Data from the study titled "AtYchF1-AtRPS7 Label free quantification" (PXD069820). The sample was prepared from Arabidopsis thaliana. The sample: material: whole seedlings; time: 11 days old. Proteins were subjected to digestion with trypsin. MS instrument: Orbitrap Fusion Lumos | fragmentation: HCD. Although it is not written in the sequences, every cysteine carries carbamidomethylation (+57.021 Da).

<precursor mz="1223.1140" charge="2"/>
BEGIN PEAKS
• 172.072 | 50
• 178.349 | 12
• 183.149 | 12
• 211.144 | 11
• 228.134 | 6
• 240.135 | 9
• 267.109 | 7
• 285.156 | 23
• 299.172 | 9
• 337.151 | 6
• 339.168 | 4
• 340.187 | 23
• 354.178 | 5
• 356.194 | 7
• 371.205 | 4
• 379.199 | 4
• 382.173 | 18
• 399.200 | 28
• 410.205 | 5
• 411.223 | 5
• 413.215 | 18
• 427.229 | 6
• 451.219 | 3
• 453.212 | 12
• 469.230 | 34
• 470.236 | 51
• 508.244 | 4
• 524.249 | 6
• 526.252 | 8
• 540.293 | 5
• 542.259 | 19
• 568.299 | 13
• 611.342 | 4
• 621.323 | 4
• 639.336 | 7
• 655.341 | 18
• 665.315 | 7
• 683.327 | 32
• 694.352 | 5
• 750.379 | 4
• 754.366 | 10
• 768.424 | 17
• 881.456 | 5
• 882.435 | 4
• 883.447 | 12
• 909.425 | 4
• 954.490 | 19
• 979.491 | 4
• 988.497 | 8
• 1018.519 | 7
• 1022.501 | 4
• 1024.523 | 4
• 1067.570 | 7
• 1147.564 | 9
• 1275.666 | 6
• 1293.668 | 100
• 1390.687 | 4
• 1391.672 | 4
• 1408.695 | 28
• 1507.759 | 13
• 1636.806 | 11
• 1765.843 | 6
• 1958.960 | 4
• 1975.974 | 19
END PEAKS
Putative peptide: (carb)-QLNAPLEEVDPEIADIIEHEK
Reliability: high, 90%
Modified residues: carbamylation on the N-terminus | Error: +2.6 ppm | Share of listed intensity explained: 83% | Precursor neutral mass: 2444.213 Da | Stretches of unproven order: P5-L6, P11-E12, H19-K21
What each peak is: 172.072 = b1+, 183.149 = internal-PL-CO, 211.144 = internal-PL, 228.134 = internal-LN, 267.109 = internal-EH, 285.156 = b2+, 299.172 = internal-LNA, 340.187 = internal-PLE, 371.205 = a3+, 382.173 = b3-NH3+, 399.200 = b3+, 411.223 = internal-APLE, 413.215 = y3+, 453.212 = b4-NH3+, 469.230 = internal-PLEE, 470.236 = b4+, 524.249 = y4-H2O+, 526.252 = internal-PEIAD, 542.259 = y4+, 568.299 = internal-PLEEV, 639.336 = internal-PEIADI, 655.341 = y5+, 683.327 = internal-PLEEVD, 768.424 = y6+, 883.447 = y7+, 954.490 = y8+, 979.491 = y17-H2O++, 988.497 = y17++, 1067.570 = y9+, 1275.666 = y11-H2O+, 1293.668 = y11+, 1390.687 = y12-H2O+, 1391.672 = y12-NH3+, 1408.695 = y12+, 1507.759 = y13+, 1636.806 = y14+, 1765.843 = y15+, 1958.960 = y17-NH3+, 1975.974 = y17+